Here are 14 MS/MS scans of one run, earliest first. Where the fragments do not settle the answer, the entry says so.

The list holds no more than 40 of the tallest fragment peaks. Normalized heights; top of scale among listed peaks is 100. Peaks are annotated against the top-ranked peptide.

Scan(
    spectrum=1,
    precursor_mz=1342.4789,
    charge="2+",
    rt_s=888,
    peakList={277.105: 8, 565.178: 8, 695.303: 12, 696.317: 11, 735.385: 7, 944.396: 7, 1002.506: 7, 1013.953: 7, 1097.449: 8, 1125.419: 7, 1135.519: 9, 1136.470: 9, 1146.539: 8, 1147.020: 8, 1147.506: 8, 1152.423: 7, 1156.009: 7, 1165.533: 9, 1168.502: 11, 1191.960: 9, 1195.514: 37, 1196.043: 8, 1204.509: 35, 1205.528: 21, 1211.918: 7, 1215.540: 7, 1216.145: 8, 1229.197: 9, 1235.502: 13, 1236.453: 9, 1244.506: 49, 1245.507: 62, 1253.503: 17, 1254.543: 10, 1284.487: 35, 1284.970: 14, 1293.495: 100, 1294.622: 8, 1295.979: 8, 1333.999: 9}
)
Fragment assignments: nothing assigned
Suggested sequence: no reliable match
Precursor neutral mass: 2682.943 Da

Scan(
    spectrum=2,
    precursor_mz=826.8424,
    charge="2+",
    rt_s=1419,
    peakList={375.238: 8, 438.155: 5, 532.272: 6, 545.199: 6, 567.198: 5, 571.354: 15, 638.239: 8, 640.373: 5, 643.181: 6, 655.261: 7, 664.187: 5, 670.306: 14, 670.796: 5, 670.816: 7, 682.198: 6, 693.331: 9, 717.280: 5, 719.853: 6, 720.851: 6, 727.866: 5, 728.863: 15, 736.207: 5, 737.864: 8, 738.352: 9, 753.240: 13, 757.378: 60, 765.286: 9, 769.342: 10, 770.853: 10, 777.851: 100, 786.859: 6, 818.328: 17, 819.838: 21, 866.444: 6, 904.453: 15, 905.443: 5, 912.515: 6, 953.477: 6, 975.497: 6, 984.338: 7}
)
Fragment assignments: 375.238 y3 +ISR; 571.354 y5 +PV; 738.352 y6 +S[Phospho]; 866.444 y7 +K; 953.477 y8 +S; 643.181 b5; 640.373 y6-H3PO4; 912.515 y9-H3PO4; 670.306 y12-H2O 2+; 670.796 y12-NH3 2+; 545.199 b5-H3PO4; 984.338 b9-H3PO4; 777.851 precursor-H3PO4 2+; 818.328 precursor-NH3 2+
Suggested sequence: T[Phospho]NTMN[Deamidated]GSKS[Phospho]PVISR
Confidence in the match: likely, 70%
Competing matches: T[Phospho]N[Deamidated]TMNGSKS[Phospho]PVISR, unlikely, 15%
Precursor neutral mass: 1651.670 Da

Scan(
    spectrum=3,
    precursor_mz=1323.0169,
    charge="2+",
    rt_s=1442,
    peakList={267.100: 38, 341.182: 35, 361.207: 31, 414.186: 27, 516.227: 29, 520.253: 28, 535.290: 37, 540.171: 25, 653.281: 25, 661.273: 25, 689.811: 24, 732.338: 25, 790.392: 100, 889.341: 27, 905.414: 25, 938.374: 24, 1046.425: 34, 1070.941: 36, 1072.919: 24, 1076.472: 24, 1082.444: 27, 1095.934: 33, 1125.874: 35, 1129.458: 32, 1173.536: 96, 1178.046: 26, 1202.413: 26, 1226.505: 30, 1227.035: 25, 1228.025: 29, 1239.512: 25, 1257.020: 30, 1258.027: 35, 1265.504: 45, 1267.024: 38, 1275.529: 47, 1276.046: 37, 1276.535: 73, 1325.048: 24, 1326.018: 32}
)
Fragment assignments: 790.392 y7; 905.414 y8 +D; 1076.472 y10 +GN; 1173.536 y11 +P; 1258.027 y23 2+; 1129.458 b11-H3PO4; 516.227 PSETT internal
Suggested sequence: EQLS[Phospho]ETEGSGEDEPGNDPSETTQK isolated at M+1
Confidence in the match: possible, 50%
Competing matches: EQLSETEGS[Phospho]GEDEPGNDPSETTQK isolated at M+1, unlikely, 20%; EQLSET[Phospho]EGSGEDEPGNDPSETTQK isolated at M+1, unlikely, 10%; other, unlikely, 20%
Precursor neutral mass: 2644.019 Da (M+1 peak)

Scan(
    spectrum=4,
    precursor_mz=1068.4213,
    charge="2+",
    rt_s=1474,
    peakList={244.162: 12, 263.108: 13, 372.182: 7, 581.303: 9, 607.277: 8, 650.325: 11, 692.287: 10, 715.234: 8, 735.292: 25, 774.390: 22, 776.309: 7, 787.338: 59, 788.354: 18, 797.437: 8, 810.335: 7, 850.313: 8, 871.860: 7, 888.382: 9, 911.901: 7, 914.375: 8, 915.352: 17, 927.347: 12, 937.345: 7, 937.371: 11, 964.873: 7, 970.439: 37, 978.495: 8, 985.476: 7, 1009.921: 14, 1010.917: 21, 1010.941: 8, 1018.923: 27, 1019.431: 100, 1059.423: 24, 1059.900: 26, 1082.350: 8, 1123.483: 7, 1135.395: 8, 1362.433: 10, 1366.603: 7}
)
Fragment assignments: 244.162 y2 +PK; 774.390 y7; 937.371 y16 2+; 735.292 b6; 850.313 b7 +D; 937.345 b8 +S; 1362.433 b11 +DT[Phospho]E; 888.382 y16-H3PO4 2+; 1135.395 b10-H3PO4; 1019.431 precursor-H3PO4 2+; 1059.423 precursor-H2O 2+; 1059.900 precursor-NH3 2+
Suggested sequence: FDNKDDDSDT[Phospho]ETSNDLPK
Confidence in the match: possible, 40%
Competing matches: FDNKDDDS[Phospho]DTETSNDLPK, unlikely, 25%; other, unlikely, 35%
Precursor neutral mass: 2134.828 Da

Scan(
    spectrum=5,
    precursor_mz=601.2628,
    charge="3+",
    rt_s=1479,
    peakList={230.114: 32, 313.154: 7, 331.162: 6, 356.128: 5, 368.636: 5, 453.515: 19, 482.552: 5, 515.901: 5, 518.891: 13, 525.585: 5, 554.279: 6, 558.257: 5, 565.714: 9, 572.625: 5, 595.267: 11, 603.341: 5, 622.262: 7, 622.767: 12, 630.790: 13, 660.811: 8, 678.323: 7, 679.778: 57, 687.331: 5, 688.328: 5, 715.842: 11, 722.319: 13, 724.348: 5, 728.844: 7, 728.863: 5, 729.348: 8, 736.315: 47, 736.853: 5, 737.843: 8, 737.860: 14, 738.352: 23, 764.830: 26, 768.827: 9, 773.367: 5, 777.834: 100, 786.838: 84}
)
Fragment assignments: 230.114 y2 +PN; 331.162 y3 +T; 368.636 b6 2+; 565.714 b10 2+; 622.262 b11 2+ +L; 679.778 b12 2+ +D; 736.315 b13 2+ +I; 786.838 b14 2+ +T; 313.154 y3-H2O; 630.790 b12-H3PO4 2+; 687.331 b13-H3PO4 2+; 737.860 b14-H3PO4 2+; 777.834 b14-H2O 2+; 595.267 precursor-H2O 3+
Suggested sequence: S[Phospho]RSHTSEGAHLDITPN
Confidence in the match: unlikely, 35%
Competing matches: SRS[Phospho]HTSEGAHLDITPN, unlikely, 30%; other, unlikely, 35%
Precursor neutral mass: 1800.767 Da

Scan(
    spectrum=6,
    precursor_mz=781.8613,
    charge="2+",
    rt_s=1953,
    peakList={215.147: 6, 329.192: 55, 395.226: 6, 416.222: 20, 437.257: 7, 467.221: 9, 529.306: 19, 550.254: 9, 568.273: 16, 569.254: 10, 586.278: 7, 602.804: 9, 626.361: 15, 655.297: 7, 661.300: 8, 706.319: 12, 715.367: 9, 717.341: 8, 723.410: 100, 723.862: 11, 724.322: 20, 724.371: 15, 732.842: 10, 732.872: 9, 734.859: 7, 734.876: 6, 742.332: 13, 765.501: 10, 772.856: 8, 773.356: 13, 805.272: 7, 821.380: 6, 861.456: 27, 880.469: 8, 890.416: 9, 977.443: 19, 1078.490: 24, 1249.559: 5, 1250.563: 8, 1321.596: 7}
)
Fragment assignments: 329.192 y3 +PGR; 416.222 y4 +S; 529.306 y5 +L; 626.361 y6 +P; 723.410 y7 +P; 890.416 y8 +S[Phospho]; 977.443 y9 +S; 1078.490 y10 +T; 1249.559 y12 +GN; 717.341 y14 2+ +LA; 586.278 b6; 467.221 b5-H2O; 568.273 b6-H2O; 569.254 b6-NH3; 655.297 b7-H2O; 742.332 b8-H3PO4; 732.872 precursor-H3PO4 2+; 772.856 precursor-H2O 2+; 773.356 precursor-NH3 2+; 395.226 PPLS internal; 1250.563 y12 M+1
Suggested sequence: ELAGNTSS[Phospho]PPLSPGR
Confidence in the match: confident, 98%
Competing matches: none
Monoisotopic mass: 1561.7138 Da | Precursor mass error: -3.6 ppm | Precursor neutral mass: 1561.708 Da

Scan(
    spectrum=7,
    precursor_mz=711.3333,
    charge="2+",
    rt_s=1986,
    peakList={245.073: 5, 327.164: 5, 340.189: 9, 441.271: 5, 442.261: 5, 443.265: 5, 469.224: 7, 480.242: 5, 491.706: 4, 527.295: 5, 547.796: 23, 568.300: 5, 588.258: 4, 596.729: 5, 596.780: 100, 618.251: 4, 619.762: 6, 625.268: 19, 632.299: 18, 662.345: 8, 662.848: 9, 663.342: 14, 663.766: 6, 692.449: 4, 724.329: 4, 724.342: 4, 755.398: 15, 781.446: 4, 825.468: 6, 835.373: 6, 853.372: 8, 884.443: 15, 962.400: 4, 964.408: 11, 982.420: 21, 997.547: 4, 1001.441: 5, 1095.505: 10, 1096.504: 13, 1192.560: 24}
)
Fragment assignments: 625.268 y5; 724.342 y6 +V; 853.372 y7 +E; 982.420 y8 +E; 491.706 y8 2+; 1095.505 y9 +I; 1192.560 y10 +P; 596.780 y10 2+; 632.299 y11 2+ +A; 327.164 b4; 964.408 b9; 527.295 y5-H3PO4; 755.398 y7-H3PO4; 835.373 y7-H2O; 884.443 y8-H3PO4; 547.796 y10-H3PO4 2+; 662.345 precursor-H3PO4 2+; 469.224 PIEE internal; 662.848 precursor-H3PO4 2+ M+1; 1096.504 y9 M+1
Suggested sequence: ASAPIEEVS[Phospho]PVSR
Confidence in the match: probable, 95%
Competing matches: none
Monoisotopic mass: 1420.6599 Da | Precursor mass error: -5.5 ppm | Precursor neutral mass: 1420.652 Da | Specificity: one end was not made by the enzyme

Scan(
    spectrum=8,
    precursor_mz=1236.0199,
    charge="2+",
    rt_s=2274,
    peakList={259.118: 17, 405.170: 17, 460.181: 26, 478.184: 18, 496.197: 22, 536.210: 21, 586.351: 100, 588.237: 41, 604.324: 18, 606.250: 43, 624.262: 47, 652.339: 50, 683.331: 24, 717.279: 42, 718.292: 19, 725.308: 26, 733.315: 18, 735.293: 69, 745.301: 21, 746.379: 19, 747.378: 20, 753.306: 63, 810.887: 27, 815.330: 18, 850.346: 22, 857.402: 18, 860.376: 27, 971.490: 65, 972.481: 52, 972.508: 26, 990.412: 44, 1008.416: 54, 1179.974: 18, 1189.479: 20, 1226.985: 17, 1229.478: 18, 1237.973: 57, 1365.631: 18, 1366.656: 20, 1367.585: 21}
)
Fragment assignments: 586.351 y6; 746.379 y7 +C[Carbamidomethyl]; 971.490 y10 +PGA; 496.197 b5; 624.262 b7 +GA; 753.306 b8 +E; 850.346 b9 +P; 1008.416 b11 +SA; 857.402 y9-NH3; 1365.631 y16-H3PO4; 683.331 y16-H3PO4 2+; 810.887 y19-H3PO4 2+; 478.184 b5-H2O; 606.250 b7-H2O; 735.293 b8-H2O; 990.412 b11-H2O; 725.308 a8; 405.170 FGAE internal
Suggested sequence: SSSSFGAEPSAPGGGGS[Phospho]PGAC[Carbamidomethyl]PALGTK
Confidence in the match: probable, 90%
Competing matches: none
Monoisotopic mass: 2470.0472 Da | Precursor mass error: -8.9 ppm | Precursor neutral mass: 2470.025 Da | Specificity: one end was not made by the enzyme

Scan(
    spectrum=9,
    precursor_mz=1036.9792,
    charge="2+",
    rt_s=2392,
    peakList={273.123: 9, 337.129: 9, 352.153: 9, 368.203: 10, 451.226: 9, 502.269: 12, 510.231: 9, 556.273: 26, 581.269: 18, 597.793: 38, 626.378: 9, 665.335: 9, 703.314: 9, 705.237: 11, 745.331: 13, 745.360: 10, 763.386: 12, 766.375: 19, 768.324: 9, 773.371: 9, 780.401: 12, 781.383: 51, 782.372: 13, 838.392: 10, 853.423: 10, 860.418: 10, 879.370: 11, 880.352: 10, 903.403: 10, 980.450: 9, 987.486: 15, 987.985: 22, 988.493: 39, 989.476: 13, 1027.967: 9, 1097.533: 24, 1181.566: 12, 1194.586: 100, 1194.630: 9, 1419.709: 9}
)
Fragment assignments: 502.269 y4; 665.335 y5 +Y; 766.375 y6 +T; 1097.533 y9 +PSF; 1194.586 y10 +P; 597.793 y10 2+; 1419.709 y12 +PQ; 980.450 y18 2+; 879.370 b9; 773.371 y14-H3PO4 2+; 556.273 b7-H3PO4; 781.383 b9-H3PO4; 987.985 precursor-H3PO4 2+; 1027.967 precursor-H2O 2+; 988.493 precursor-H3PO4 2+ M+1
Suggested sequence: LSAGTGS[Phospho]PQPPSFTYAQQR
Confidence in the match: probable, 85%
Competing matches: other, unlikely, 15%
Monoisotopic mass: 2071.9364 Da | Precursor mass error: +3.6 ppm | Precursor neutral mass: 2071.944 Da | Specificity: one end was not made by the enzyme

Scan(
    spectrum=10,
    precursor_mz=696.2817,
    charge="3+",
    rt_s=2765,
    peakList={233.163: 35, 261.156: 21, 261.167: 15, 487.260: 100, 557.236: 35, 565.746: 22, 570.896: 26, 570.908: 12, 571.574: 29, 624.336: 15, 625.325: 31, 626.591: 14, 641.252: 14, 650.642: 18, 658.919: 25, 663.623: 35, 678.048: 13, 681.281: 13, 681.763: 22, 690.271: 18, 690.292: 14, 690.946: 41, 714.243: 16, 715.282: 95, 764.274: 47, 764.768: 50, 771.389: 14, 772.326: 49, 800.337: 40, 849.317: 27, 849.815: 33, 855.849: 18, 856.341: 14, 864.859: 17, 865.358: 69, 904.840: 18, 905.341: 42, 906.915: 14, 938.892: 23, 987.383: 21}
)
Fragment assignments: 487.260 y4; 771.389 y6 +FH; 565.746 y9 2+ +EDD; 764.274 y12 2+ +S[Phospho]DD; 987.383 y16 2+; 261.156 b2 +LF; 849.317 b14 2+; 557.236 y9-NH3 2+; 715.282 y12-H3PO4 2+; 864.859 y15-H3PO4 2+; 904.840 y15-H2O 2+; 905.341 y15-NH3 2+; 800.337 b14-H3PO4 2+; 233.163 a2; 663.623 precursor-H3PO4 3+; 690.271 precursor-H2O 3+; 764.768 y12 2+ M+1; 849.815 b14 2+ M+1
Suggested sequence: LFEGLS[Phospho]DDEDDFHPNTR
Confidence in the match: probable, 90%
Competing matches: none
Monoisotopic mass: 2085.8317 Da | Precursor mass error: -4.0 ppm | Precursor neutral mass: 2085.823 Da | Specificity: one end was not made by the enzyme

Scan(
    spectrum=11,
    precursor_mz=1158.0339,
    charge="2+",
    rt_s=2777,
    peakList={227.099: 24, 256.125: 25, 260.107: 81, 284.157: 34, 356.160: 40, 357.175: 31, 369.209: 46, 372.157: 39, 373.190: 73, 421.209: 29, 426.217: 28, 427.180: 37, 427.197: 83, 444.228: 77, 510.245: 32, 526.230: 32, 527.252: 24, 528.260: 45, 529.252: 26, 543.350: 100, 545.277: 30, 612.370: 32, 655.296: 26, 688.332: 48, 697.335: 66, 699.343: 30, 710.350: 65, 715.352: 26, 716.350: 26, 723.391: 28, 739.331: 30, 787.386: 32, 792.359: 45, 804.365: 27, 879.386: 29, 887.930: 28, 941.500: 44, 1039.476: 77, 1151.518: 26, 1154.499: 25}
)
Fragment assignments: 543.350 y5; 710.350 y6 +S[Phospho]; 1039.476 y10; 1154.499 y11 +N[Deamidated]; 260.107 b2 +QM; 373.190 b3 +L; 444.228 b4 +A; 545.277 b5 +T; 612.370 y6-H3PO4; 941.500 y10-H3PO4; 356.160 b3-NH3; 426.217 b4-H2O; 427.197 b4-NH3; 715.352 b7-H2O; 357.175 TSPA internal
Suggested sequence: QMLATTSPALM[Oxidation]N[Deamidated]GSGQS[Phospho]PSVLK
Confidence in the match: probable, 90%
Competing matches: none
Monoisotopic mass: 2314.0586 Da | Precursor mass error: -2.3 ppm | Precursor neutral mass: 2314.053 Da

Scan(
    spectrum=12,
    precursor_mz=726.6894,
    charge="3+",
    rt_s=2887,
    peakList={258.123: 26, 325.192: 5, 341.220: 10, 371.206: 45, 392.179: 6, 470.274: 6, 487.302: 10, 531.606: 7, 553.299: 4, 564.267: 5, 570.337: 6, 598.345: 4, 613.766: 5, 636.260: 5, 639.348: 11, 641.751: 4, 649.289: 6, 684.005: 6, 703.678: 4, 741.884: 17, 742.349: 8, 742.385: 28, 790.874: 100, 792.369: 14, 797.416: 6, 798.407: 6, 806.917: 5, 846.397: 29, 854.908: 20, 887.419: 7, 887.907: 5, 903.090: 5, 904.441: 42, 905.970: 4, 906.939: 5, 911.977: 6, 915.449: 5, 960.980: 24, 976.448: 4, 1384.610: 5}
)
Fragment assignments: 792.369 y7; 649.289 y12 2+; 1384.610 y13 +S; 742.349 y14 2+ +V; 790.874 y15 2+ +P; 854.908 y16 2+ +Q; 904.441 y17 2+ +V; 960.980 y18 2+ +I; 258.123 b2 +AW; 371.206 b3 +I; 470.274 b4 +V; 598.345 b5 +Q; 741.884 y15-H3PO4 2+; 846.397 y16-NH3 2+; 911.977 y18-H3PO4 2+; 570.337 a5; 341.220 IVQ internal; 742.385 y15-H3PO4 2+ M+1
Suggested sequence: AWIVQPVSGAVYDRPGAS[Phospho]PK
Confidence in the match: probable, 90%
Competing matches: none
Monoisotopic mass: 2177.0671 Da | Precursor mass error: -9.5 ppm | Precursor neutral mass: 2177.046 Da | Specificity: one end was not made by the enzyme

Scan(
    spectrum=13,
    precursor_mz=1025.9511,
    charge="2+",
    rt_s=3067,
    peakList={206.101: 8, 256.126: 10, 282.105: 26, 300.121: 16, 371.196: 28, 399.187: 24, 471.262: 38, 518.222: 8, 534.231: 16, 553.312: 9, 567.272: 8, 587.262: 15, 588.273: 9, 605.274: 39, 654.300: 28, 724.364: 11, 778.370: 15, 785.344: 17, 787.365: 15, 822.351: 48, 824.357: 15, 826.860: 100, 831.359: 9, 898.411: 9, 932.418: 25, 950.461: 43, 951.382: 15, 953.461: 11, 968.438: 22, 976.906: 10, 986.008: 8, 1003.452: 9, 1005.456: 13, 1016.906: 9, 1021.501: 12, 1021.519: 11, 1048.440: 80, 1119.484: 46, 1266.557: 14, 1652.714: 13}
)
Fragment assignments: 471.262 y5; 822.351 y8 +PSS[Phospho]; 951.382 y9 +E; 1048.440 y10 +P; 1119.484 y11 +A; 1266.557 y12 +F; 1652.714 y16; 826.860 y16 2+; 968.438 y19 2+ +SPV; 300.121 b3 +DSP; 399.187 b4 +V; 567.272 b6 +PA; 654.300 b7 +S; 785.344 b8 +M; 932.418 b9 +F; 1003.452 b10 +A; 724.364 y8-H3PO4; 950.461 y10-H3PO4; 1021.501 y11-H3PO4; 282.105 b3-H2O; 605.274 PASMFA internal
Suggested sequence: DSPVPASMFAPEPSS[Phospho]PGAAR
Confidence in the match: probable, 85%
Competing matches: DSPVPASMFAPEPS[Phospho]SPGAAR, unlikely, 10%
Monoisotopic mass: 2049.8867 Da | Precursor mass error: +0.5 ppm | Precursor neutral mass: 2049.888 Da | Specificity: one end was not made by the enzyme

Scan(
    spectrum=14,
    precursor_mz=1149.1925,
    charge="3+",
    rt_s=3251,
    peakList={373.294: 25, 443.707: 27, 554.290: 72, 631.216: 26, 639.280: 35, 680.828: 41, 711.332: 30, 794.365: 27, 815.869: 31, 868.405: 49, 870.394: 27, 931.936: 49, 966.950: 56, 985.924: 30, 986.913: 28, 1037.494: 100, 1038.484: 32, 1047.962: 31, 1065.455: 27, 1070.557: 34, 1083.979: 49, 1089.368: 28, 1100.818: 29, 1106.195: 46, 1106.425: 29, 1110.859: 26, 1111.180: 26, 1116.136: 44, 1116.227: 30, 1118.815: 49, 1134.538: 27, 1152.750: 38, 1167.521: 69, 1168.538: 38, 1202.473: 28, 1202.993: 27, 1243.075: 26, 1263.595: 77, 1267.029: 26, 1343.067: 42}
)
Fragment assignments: 1038.484 y9; 1167.521 y10 +E
Suggested sequence: C[Carbamidomethyl]FLTSAFQGANSSKM[Oxidation]EIFKN[Deamidated]EFWSPSSEAK
Confidence in the match: unlikely, 20%
Competing matches: C[Carbamidomethyl]FLTSAFQGANSSKM[Oxidation]EIFKNEFWSPSSEAK isolated at M+1, unlikely, 20%; C[Carbamidomethyl]FLTSAFQGAN[Deamidated]SSKM[Oxidation]EIFKNEFWSPSSEAK, unlikely, 10%; other, possible, 50%
Precursor neutral mass: 3444.556 Da

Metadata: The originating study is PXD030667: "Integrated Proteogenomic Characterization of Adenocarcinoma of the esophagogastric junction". The sample comes from Homo sapiens. Proteogenomic study of adenocarcinoma of the esophagogastric junction (AEG), profiling the proteome and phosphoproteome of tumor tissues and paired normal adjacent tissues from 103 untreated patients. Tumor versus normal differences and proteomic subtypes of tumors were examined. The sample was digested using trypsin. The measurements were made on autoflex.